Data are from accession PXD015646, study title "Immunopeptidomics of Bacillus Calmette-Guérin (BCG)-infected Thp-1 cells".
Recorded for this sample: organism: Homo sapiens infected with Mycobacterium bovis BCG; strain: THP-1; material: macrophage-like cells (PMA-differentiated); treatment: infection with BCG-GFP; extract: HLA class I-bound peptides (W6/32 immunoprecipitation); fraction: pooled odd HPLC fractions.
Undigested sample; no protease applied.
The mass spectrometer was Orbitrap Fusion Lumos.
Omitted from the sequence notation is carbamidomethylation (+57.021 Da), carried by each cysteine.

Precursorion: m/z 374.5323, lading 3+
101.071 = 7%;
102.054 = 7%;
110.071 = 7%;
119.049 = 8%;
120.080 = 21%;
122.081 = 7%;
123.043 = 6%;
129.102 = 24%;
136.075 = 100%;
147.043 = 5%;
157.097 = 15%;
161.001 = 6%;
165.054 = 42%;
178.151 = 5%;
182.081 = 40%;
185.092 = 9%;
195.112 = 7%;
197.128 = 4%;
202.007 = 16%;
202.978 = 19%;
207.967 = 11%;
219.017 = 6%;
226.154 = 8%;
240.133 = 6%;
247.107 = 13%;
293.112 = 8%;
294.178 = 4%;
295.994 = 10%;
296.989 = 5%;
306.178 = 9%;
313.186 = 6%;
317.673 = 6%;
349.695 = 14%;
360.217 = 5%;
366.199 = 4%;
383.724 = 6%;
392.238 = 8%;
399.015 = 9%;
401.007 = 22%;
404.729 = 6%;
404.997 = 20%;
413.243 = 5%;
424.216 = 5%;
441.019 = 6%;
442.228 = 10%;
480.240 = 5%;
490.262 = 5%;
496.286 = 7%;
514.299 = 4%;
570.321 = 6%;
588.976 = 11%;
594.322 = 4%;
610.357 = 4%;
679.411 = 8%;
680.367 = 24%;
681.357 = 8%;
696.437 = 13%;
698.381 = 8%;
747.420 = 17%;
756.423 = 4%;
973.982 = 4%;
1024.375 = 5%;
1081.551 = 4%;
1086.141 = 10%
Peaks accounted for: [(101.071, "imm. Q"), (102.054, "imm. E"), (136.075, "imm. Y"), (157.097, "b3++"), (182.081, "y1"), (185.092, "b2"), (293.112, "y2-H2O"), (313.186, "b3"), (349.695, "b6++"), (442.228, "b4"), (514.299, "internal KEKQ"), (570.321, "b5"), (680.367, "y5"), (681.357, "b6-NH3"), (698.381, "b6")]
ID: SPKEKQLEY
Confidence: 99%
Modified residues: none; Molecular formula: C50H80N12O17; Calculated monoisotopic mass: 1120.5764 Da; Precursor error: -1.2 ppm; Cleavages seen: 6 of 8; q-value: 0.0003; Measured neutral mass: 1120.575 Da